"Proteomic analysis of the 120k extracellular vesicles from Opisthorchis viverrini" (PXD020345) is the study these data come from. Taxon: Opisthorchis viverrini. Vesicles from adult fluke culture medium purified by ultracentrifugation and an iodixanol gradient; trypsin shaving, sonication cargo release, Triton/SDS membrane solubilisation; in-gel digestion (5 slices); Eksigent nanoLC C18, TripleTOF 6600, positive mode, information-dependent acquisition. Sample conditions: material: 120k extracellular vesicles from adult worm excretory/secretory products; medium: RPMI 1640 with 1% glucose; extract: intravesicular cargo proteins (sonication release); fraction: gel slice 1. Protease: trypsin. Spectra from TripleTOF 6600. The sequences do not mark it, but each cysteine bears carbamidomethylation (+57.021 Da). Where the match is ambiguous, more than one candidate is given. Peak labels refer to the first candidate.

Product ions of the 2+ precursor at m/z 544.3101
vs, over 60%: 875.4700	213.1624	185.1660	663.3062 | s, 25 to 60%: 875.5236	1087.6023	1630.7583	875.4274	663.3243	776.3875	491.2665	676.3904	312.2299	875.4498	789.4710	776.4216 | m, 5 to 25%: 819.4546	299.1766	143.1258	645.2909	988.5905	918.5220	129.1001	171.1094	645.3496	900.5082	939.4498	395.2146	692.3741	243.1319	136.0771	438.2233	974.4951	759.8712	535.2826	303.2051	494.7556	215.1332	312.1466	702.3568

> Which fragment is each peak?
129.1001 y1-H2O; 171.1094 int(LG); 185.1660 a2; 213.1624 b2; 303.2051 y3; 312.2299 b3; 438.2233 y9++; 491.2665 y5; 645.2909 y7-H2O; 663.3062 y7; 776.3875 y8; 875.4700 y9; 974.4951 y10

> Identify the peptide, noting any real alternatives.
IVVLGDGMVGK
Certainty: 0.99

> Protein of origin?
Ras family protein (T265_15799, A0A074YVY0), residues 10 to 20.

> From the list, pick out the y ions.
y3, y5, y7, y8, y9 and y10.

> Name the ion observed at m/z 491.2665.
The peak at m/z 491.2665 comes from y5, that is, the last 5 residues (GMVGK), charge 1+.

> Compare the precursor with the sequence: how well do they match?
The theoretical value, m/z 544.3126, yields a relative error of -4.7 ppm.